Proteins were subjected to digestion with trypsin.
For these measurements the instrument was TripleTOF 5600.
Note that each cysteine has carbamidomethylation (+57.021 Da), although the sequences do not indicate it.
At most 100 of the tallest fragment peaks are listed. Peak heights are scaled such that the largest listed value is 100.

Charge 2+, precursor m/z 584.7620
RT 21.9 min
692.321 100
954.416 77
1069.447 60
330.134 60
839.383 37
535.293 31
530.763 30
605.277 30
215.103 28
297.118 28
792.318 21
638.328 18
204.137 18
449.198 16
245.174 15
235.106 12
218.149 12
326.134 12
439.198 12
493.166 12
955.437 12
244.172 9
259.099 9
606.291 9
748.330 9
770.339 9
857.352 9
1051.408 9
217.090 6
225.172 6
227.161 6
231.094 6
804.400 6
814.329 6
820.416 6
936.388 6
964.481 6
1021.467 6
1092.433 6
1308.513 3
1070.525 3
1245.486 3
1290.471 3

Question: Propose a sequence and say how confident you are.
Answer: VDDFSGSNEAK (99%)

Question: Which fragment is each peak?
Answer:
b2	215.103
y2	218.149
int(FS)	235.106
b3	330.134
y7	692.321
y8	839.383
y9-H2O	936.388
y9	954.416
y10	1069.447

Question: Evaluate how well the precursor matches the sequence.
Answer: The calculated m/z is 584.7595, so the error is +4.3 ppm.

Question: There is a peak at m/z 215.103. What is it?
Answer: m/z 215.103 is assigned as b2, that is, the first 2 residues (VD), charge 1+.

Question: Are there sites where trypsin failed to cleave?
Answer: None were missed.

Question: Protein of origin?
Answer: Thioredoxin domain-containing protein (LOC110531622, A0A8C7PPC9), residues 96 to 106 (other genes whose proteins hold it: 1).